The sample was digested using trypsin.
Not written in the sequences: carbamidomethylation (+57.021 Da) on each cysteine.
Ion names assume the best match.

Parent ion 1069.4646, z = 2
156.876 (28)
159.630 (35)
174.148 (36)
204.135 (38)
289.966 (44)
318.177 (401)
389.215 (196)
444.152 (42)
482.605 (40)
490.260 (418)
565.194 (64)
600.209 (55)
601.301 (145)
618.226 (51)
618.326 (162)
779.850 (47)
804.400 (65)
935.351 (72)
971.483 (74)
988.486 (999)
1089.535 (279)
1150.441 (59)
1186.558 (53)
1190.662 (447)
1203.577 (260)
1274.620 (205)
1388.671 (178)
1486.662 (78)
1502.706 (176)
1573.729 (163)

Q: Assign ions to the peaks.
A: 204.135 is y2 | 318.177 is y4 | 389.215 is y5 | 490.260 is y6 | 618.326 is y7 | 804.400 is y8 | 988.486 is y10 | 1089.535 is y11 | 1203.577 is y12 | 1274.620 is y13 | 1388.671 is y14 | 1502.706 is y15 | 1573.729 is y16 | 565.194 is b6 | 935.351 is b10 | 1150.441 is b12 | 601.301 is y7-NH3 | 1186.558 is y12-NH3 | 618.226 is b7-H2O

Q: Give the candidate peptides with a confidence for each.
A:
  SSSN(deam)GMANNANTPSWQTAGGGK (0.90)

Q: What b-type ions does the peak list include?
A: b6, b10 and b12.

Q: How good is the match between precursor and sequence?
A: The error is +0.7 ppm, given a calculated m/z of 1069.4638.

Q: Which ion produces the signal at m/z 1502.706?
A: Peak at m/z 1502.706, assigned y15: the last 15 residues (NNANTPSWQTAGGGK), charge 1+.